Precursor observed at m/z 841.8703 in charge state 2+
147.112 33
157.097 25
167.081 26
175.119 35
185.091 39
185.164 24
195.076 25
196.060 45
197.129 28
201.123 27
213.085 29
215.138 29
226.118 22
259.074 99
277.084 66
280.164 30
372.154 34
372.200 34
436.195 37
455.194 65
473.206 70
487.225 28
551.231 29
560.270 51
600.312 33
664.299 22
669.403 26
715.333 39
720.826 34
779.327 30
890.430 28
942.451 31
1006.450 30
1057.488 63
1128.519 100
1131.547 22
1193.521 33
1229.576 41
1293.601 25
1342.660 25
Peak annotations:
y1 175.119
y3 436.195
y4 551.231
y5 664.299
y6 779.327
y8 1006.450
b2 277.084
y4-CH4SO 487.225
y6-CH4SO 715.333
y9-CH4SO 1057.488
y10-CH4SO 1128.519
y11-CH4SO 1229.576
y12-CH4SO 1342.660
b2-CH4SO 213.085
b2-H2O 259.074
b3-H2O 372.154
b4-H2O 473.206
Assignment: EM[Oxidation]LTADNLDIDNM[Oxidation]R
Probability correct: 99%
Modified residues: oxidation on M2 and oxidation on M13 | Monoisotopic mass: 1681.7287 Da | Precursor mass error: -1.6 ppm | Matched intensity: 51% | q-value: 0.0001 | Neutral mass: 1681.726 Da

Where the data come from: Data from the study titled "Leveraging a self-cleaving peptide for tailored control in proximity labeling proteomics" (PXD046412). Sampled organism(s): Homo sapiens. Sample details: material: cells; extract: streptavidin pull-down of biotinylated proteins. The digest was prepared with trypsin. Source instrument: Q Exactive HF. Where isotope peaks gave a fragment's charge, it was converted to its singly charged m/z.